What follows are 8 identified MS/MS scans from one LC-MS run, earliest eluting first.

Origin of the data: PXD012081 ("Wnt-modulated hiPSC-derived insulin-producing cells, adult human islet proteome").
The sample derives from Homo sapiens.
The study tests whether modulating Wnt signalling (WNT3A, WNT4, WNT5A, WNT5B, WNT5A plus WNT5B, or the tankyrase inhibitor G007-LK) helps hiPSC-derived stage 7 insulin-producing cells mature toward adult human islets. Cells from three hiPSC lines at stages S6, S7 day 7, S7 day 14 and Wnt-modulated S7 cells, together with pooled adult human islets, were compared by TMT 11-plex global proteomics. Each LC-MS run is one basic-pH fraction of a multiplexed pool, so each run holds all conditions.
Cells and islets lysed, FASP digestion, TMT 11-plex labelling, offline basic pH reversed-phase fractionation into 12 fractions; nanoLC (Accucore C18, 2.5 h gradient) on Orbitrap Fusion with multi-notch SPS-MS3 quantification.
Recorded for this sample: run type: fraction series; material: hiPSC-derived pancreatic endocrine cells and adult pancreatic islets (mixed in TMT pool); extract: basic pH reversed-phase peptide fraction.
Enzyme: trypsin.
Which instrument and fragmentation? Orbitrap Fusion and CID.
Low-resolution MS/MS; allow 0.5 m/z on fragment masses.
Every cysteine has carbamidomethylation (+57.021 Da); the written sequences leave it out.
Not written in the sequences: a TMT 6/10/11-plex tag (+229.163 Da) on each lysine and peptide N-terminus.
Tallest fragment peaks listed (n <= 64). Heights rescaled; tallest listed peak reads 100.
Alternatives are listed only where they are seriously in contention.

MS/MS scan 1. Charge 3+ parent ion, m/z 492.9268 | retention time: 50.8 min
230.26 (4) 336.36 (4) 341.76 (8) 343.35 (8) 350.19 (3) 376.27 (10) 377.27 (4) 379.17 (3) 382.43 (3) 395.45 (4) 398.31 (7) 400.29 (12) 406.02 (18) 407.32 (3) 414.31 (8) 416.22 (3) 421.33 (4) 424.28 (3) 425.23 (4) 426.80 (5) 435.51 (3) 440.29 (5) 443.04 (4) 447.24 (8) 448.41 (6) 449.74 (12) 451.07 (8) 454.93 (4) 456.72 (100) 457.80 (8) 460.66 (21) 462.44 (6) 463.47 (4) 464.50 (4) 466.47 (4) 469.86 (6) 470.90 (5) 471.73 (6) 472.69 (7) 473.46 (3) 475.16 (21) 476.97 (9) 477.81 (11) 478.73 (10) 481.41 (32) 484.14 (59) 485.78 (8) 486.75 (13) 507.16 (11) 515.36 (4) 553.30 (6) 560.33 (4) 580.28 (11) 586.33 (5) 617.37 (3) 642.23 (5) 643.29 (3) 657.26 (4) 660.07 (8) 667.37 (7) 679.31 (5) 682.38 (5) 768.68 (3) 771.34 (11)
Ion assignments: 507.16 y5, 667.37 y6 +C, 343.35 b1 +L, 440.29 b2 +P, 553.30 b3 +L, 682.38 b4 +E, 476.97 b6-H2O++, 406.02 b5++ or y4
Matches: {"LPLEQCTGSSR": "strong, 90%"}

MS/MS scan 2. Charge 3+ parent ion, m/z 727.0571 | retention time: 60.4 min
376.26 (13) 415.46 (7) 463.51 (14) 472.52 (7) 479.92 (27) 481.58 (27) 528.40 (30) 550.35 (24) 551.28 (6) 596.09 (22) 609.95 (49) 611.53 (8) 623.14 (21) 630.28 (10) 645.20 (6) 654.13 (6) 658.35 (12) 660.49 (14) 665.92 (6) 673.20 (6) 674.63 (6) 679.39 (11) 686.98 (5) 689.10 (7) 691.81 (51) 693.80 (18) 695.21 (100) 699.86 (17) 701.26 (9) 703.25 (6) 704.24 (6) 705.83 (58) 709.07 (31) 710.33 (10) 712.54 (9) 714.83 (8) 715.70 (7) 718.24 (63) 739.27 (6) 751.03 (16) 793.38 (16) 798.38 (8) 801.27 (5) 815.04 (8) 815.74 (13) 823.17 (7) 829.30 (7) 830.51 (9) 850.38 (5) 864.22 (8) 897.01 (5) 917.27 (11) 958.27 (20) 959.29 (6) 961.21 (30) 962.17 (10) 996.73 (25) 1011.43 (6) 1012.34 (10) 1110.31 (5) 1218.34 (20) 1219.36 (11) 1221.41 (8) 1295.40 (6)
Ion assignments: 376.26 y1 +K, 463.51 y2 +S, 550.35 y3 +S, 679.39 y4 +E, 793.38 y5 +N, 864.22 y6 +A, 481.58 y7++ +P, 1221.41 y9 +PY, 611.53 y9++, 645.20 b3 +RMQ, 829.30 b5 +AL, 415.46 b5++, 479.92 b6++ +E, 528.40 b7++ +P, 609.95 b8++ +Y, 658.35 b9++ +P, 693.80 b10++ +A, 751.03 b11++ +N, 815.74 b12++ +E, 551.28 y3 M+1
Matches: {"RMQALEPYPANESSK": "very strong, 99%"}

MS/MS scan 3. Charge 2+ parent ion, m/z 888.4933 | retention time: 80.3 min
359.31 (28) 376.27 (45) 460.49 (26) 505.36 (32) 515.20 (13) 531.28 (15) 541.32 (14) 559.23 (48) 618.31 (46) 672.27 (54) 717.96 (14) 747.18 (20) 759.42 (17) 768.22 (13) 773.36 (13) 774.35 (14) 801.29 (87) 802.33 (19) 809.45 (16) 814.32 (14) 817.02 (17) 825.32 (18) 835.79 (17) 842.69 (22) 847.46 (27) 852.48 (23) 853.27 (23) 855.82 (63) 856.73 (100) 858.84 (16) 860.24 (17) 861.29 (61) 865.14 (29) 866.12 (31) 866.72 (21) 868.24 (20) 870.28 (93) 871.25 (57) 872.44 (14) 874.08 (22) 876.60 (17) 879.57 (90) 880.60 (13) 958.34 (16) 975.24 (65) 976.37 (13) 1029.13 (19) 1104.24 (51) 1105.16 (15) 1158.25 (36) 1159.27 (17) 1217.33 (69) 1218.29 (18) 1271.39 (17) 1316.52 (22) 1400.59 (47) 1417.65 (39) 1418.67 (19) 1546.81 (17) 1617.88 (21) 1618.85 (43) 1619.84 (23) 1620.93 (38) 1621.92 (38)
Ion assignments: 376.27 y1 +K, 505.36 y2 +E, 618.31 y3 +L, 747.18 y4 +E, 861.29 y5 +N, 975.24 y6 +N, 1104.24 y7 +E, 1217.33 y8 +L, 1316.52 y9 +V, 1417.65 y10 +T, 559.23 b3 +ETV, 672.27 b4 +L, 801.29 b5 +E, 1158.25 b8 +NNE, 1271.39 b9 +L, 1400.59 b10 +E, 958.34 y6-NH3, 541.32 b3-H2O, 531.28 a3, 773.36 a5, 359.31 b1 or y1-NH3, 879.57 precursor-H2O++, 802.33 b5 M+1, 976.37 y6 M+1, 1105.16 y7 M+1, 1159.27 b8 M+1, 1218.29 y8 M+1, 1418.67 y10 M+1
Matches: {"ETVLENNELEK": "very strong, 99%"}

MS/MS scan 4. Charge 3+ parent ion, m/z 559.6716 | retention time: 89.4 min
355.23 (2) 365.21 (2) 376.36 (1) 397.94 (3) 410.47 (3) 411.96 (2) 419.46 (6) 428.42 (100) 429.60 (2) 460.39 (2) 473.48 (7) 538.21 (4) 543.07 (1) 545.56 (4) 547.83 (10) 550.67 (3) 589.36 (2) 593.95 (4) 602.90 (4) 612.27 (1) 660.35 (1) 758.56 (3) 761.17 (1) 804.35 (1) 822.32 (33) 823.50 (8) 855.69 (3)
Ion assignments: 473.48 y2 +PK, 758.56 y5 +PST, 855.69 y6 +P, 428.42 y6++, 822.32 b6, 411.96 b6++, 602.90 b10++, 419.46 y6-H2O++, 593.95 b10-H2O++, 823.50 b6 M+1
Matches: {"VPEGPIPPSTPK": "strong, 90%"}

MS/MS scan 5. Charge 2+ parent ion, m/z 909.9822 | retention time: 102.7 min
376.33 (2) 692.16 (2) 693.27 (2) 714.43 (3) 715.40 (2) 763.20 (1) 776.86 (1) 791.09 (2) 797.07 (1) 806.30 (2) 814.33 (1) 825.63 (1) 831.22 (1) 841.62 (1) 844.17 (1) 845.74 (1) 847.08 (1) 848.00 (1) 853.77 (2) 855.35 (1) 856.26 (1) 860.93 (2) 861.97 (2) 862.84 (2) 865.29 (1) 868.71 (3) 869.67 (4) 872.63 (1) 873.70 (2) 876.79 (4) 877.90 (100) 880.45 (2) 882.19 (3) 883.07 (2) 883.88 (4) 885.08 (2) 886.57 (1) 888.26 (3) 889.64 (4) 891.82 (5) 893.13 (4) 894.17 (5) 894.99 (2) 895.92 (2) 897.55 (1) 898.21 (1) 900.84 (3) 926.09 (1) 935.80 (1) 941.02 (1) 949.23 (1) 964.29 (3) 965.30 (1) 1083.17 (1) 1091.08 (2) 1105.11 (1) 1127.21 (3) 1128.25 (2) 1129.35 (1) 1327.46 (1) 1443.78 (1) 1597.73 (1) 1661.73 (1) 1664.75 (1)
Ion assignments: 693.27 y4, 893.13 y6 +SL, 964.29 y7 +A, 1127.21 y8 +Y, 900.84 precursor-H2O++, 965.30 y7 M+1, 1128.25 y8 M+1
Matches: {"DM[+15.9949]SLYASLTSEK": "strong, 90%"}

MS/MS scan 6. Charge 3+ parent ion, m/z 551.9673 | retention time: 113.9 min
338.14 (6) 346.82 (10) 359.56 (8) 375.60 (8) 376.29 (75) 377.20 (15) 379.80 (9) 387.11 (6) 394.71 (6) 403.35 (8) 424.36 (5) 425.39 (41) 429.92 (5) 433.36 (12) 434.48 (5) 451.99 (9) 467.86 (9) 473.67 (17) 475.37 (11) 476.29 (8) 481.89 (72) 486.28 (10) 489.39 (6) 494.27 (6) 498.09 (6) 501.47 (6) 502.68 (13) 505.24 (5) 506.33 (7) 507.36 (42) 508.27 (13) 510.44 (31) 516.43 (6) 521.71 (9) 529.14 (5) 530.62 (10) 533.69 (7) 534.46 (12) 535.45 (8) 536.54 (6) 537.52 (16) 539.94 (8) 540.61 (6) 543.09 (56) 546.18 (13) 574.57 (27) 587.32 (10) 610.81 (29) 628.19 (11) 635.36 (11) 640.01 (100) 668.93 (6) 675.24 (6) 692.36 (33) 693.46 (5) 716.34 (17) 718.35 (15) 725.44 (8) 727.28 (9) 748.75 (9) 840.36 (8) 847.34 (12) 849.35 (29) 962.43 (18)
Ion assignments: 376.29 y1 +K, 507.36 y2 +M, 635.36 y3 +Q, 692.36 y4 +G, 346.82 y4++, 403.35 y5++ +I, 718.35 b4, 849.35 b5 +M, 425.39 b5++, 962.43 b6 +I, 481.89 b6++, 510.44 b7++ +G, 574.57 b8++ +Q, 640.01 b9++ +M, 546.18 precursor-H2O+++, 377.20 y1 M+1, 508.27 y2 M+1, 693.46 y4 M+1
Matches: {"TLNCMIGQMK": "very strong, 99%"}

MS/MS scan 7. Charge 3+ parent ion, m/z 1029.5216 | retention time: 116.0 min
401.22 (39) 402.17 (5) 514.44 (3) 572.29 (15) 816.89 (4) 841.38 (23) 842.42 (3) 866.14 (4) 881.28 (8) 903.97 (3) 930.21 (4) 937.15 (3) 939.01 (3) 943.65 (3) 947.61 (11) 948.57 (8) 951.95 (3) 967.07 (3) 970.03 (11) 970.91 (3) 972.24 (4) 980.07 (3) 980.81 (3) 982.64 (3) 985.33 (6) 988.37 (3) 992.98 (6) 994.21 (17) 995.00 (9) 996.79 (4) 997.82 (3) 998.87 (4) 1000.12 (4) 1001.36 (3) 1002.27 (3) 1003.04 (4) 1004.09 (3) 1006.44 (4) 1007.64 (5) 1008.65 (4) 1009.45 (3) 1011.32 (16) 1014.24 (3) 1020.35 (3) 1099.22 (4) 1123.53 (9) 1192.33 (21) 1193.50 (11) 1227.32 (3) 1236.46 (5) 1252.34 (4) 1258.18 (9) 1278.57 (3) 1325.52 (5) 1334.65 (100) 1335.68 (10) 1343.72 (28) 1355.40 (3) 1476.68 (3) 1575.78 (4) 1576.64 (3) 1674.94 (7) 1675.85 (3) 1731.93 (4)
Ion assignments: 401.22 y3 +PER, 841.38 y7, 1099.22 y9 +EE, 1355.40 y11 +QQ, 947.61 y18++, 1258.18 y24++, 572.29 b4, 881.28 b7 +PPD, 1192.33 b10 +LPT, 1575.78 b15, 816.89 b16++ +G, 1731.93 b17 +V, 1123.53 b21++, 1236.46 b23++ +PE, 1343.72 b25++ +TI, 1334.65 b25-H2O++, 994.21 b8 or b19++, 402.17 y3 M+1, 842.42 y7 M+1, 1193.50 b10 M+1, 1576.64 b15 M+1
Matches: {"SSPAPPDLPTPGSAAGVQQEEPETIPER": "strong, 90%"}

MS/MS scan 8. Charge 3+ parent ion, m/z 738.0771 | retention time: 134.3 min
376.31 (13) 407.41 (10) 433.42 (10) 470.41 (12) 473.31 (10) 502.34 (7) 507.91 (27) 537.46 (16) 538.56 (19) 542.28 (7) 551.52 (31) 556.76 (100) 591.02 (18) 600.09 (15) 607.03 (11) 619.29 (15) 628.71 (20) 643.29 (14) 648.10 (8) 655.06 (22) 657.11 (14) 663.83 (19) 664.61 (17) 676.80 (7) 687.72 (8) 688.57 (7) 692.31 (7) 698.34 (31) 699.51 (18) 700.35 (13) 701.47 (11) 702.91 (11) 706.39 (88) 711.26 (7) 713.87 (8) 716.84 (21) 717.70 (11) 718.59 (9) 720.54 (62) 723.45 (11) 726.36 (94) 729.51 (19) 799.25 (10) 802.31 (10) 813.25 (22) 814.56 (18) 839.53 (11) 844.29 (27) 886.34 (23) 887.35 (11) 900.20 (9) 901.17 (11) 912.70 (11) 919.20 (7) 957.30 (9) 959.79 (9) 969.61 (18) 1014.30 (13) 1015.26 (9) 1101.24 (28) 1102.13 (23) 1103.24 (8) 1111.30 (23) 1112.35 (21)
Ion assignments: 502.34 y4, 698.34 y6 +PV, 799.25 y7 +T, 886.34 y8 +S, 1111.30 y11 +PGA, 556.76 y11++, 643.29 b5, 813.25 b7 +GL, 900.20 b8 +S, 551.52 b11++ +GGS, 663.83 b14++ +PGA, 542.28 b11-H2O++, 600.09 y12++ or b12++, 619.29 b13-H2O++ or y13-H2O++, 628.71 y13++ or b13++, 957.30 y9 or b9, 1014.30 b10 or y10, 699.51 y6 M+1, 887.35 y8 M+1
Matches: {"DGAGLGLSGGSPGASTPVLLTR": "very strong, 99%"}